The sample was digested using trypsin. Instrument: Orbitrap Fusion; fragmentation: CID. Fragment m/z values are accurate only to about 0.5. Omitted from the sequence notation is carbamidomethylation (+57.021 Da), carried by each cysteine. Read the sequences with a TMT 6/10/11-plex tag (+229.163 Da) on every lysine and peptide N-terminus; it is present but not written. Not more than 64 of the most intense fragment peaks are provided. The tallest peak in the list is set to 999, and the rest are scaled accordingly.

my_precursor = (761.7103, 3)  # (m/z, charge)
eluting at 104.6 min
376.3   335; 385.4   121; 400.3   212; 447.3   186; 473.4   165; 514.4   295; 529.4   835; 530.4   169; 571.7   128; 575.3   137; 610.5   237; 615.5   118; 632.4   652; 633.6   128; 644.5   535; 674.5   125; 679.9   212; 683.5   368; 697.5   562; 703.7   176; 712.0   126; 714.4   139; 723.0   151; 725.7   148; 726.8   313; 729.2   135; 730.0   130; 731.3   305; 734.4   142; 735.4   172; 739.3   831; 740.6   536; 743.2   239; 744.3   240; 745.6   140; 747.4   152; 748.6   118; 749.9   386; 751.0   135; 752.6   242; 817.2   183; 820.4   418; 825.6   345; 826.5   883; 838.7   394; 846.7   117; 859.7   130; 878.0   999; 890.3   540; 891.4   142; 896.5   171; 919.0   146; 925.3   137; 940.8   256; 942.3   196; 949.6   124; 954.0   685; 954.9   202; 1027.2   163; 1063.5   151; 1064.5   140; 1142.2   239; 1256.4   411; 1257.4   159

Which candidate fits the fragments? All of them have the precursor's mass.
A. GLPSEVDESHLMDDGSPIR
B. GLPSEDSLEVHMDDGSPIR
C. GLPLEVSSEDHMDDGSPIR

C, namely GLPLEVSSEDHMDDGSPIR. In terms of matched b and y ions, the counts are 10 for A, 13 for B and 21 for C.

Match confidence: 99%
Explained peaks:
878.0: b14²⁺
529.4: y5
739.3: b5
697.5: b11²⁺
890.3: y8
820.4: b13²⁺
1256.4: b10
514.4: y9²⁺
940.8: b16-H2O²⁺
610.5: b4
679.9: y12²⁺
400.3: b2
942.3: y17²⁺
530.4: y5 13C
1027.2: y9
1257.4: b10 13C
891.4: y8 13C
925.3: b7
571.7: y10²⁺ or b9²⁺